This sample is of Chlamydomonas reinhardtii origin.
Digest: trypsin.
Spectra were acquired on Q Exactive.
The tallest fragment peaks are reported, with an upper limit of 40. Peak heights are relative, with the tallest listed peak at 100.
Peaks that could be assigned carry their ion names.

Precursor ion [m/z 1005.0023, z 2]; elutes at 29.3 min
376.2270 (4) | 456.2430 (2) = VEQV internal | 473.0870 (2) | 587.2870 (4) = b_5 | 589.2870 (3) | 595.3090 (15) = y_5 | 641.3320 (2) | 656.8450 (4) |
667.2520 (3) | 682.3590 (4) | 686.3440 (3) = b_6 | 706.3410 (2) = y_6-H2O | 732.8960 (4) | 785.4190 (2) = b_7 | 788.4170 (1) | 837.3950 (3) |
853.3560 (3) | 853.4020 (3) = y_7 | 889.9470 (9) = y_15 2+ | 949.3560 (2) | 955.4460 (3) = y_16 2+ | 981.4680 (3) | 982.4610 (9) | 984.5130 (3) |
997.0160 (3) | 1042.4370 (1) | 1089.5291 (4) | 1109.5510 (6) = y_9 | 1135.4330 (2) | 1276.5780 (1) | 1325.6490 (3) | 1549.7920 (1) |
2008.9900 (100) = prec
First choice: VMVEQVVDQKEEPYSTK - near certain
Modified residues: none
Formula: C87H141N21O31S
Monoisotopic mass: 2007.9823 Da
Mass error: +3.9 ppm
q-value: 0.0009